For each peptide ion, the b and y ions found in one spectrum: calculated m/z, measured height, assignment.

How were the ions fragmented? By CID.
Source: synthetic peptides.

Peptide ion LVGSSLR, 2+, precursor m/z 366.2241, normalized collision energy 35
```
213.160 380 "b(2)"
357.213 120 "b(4)"
375.235 10 "y(3)"
462.267 10 "y(4)"
519.289 999 "y(5)"
618.357 30 "y(6)"
```

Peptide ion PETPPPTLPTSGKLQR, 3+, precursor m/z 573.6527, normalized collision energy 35
```
227.103 130 "b(2)"
328.150 150 "b(3)"
416.262 10 "y(3)"
443.759 120 "y(8)^2"
500.301 20 "y(9)^2"
544.357 20 "y(4)"
599.351 50 "y(11)^2"
601.378 10 "y(5)"
647.878 310 "y(12)^2"
688.410 20 "y(6)"
696.404 999 "y(13)^2"
720.356 20 "b(7)"
746.928 779 "y(14)^2"
789.458 10 "y(7)"
811.449 70 "y(15)^2"
833.440 30 "b(8)"
886.510 60 "y(8)"
```

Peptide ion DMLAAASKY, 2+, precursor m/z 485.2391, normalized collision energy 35
```
182.081 390 "y(1)"
247.075 130 "b(2)"
310.176 60 "y(2)"
360.159 140 "b(3)"
362.205 20 "y(7)^2"
394.702 290 "b(8)^2"
397.208 80 "y(3)"
431.196 140 "b(4)"
468.245 140 "y(4)"
502.233 130 "b(5)"
539.282 200 "y(5)"
573.270 140 "b(6)"
610.320 230 "y(6)"
660.302 150 "b(7)"
723.404 160 "y(7)"
788.397 999 "b(8)"
```

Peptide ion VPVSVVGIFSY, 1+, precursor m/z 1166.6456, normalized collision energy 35
```
383.229 100 "b(4)"
416.182 30 "y(3)"
482.297 410 "b(5)"
581.366 350 "b(6)"
586.287 30 "y(5)"
638.387 240 "b(7)"
685.356 270 "y(6)"
751.471 999 "b(8)"
784.424 50 "y(7)"
871.456 110 "y(8)"
898.540 639 "b(9)"
970.524 20 "y(9)"
985.572 290 "b(10)"
1067.577 50 "y(10)"
```

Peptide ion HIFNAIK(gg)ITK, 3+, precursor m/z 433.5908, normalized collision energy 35
```
147.113 50 "y(1)"
248.160 130 "y(2)"
251.150 40 "b(2)"
256.634 50 "b(4)^2"
292.153 80 "b(5)^2"
302.195 90 "y(4)^2"
348.695 90 "b(6)^2"
358.737 180 "y(5)^2"
361.245 260 "y(3)"
394.255 70 "y(6)^2"
398.219 40 "b(3)"
469.764 60 "b(7)^2"
512.262 230 "b(4)"
524.811 40 "y(8)^2"
526.306 30 "b(8)^2"
576.830 110 "b(9)^2"
581.353 20 "y(9)^2"
583.299 849 "b(5)"
603.382 999 "y(4)"
696.383 330 "b(6)"
716.466 100 "y(5)"
787.504 10 "y(6)"
```

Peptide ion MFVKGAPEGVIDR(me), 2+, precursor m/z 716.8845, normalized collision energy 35
```
279.116 140 "b(2)"
317.673 10 "b(6)^2"
366.199 20 "b(7)^2"
378.185 160 "b(3)"
400.219 20 "y(7)^2"
417.246 20 "y(3)"
430.720 10 "b(8)^2"
459.231 20 "b(9)^2"
506.280 50 "b(4)"
508.765 20 "b(10)^2"
516.314 20 "y(4)"
528.296 300 "y(10)^2"
563.301 60 "b(5)"
565.307 10 "b(11)^2"
573.336 90 "y(5)"
577.830 230 "y(11)^2"
622.821 30 "b(12)^2"
634.338 320 "b(6)"
651.364 60 "y(12)^2"
702.378 80 "y(6)"
799.431 709 "y(7)"
860.433 70 "b(8)"
870.468 140 "y(8)"
917.455 130 "b(9)"
927.489 999 "y(9)"
1016.523 30 "b(10)"
1055.584 140 "y(10)"
1129.607 10 "b(11)"
1154.653 40 "y(11)"
1244.634 90 "b(12)"
```

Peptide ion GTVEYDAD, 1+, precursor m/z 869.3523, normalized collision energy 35
```
320.109 10 "y(3)"
387.187 90 "b(4)"
483.172 110 "y(4)"
550.251 210 "b(5)"
612.215 160 "y(5)"
665.278 310 "b(6)"
711.283 90 "y(6)"
736.315 999 "b(7)"
812.331 40 "y(7)"
```

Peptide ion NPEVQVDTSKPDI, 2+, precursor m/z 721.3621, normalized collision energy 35
```
212.103 40 "b(2)"
247.129 30 "y(2)"
330.682 10 "y(6)^2"
341.146 230 "b(3)"
344.182 809 "y(3)"
388.195 70 "y(7)^2"
440.214 280 "b(4)"
472.277 320 "y(4)"
501.759 50 "y(9)^2"
549.775 90 "b(10)^2"
551.293 110 "y(10)^2"
559.309 190 "y(5)"
568.273 230 "b(5)"
598.301 190 "b(11)^2"
615.814 90 "y(11)^2"
655.815 340 "b(12)^2"
660.356 330 "y(6)"
664.341 759 "y(12)^2"
667.341 599 "b(6)"
775.383 599 "y(7)"
782.368 250 "b(7)"
874.452 420 "y(8)"
883.416 260 "b(8)"
970.448 420 "b(9)"
1002.510 589 "y(9)"
1098.543 999 "b(10)"
1101.579 350 "y(10)"
1195.595 20 "b(11)"
1230.621 40 "y(11)"
1327.674 10 "y(12)"
```

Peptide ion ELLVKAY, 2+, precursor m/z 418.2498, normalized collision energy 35
```
182.081 90 "y(1)"
243.134 40 "b(2)"
253.118 50 "y(2)"
297.186 130 "y(5)^2"
356.218 20 "b(3)"
381.213 999 "y(3)"
480.282 160 "y(4)"
593.366 110 "y(5)"
654.419 10 "b(6)"
```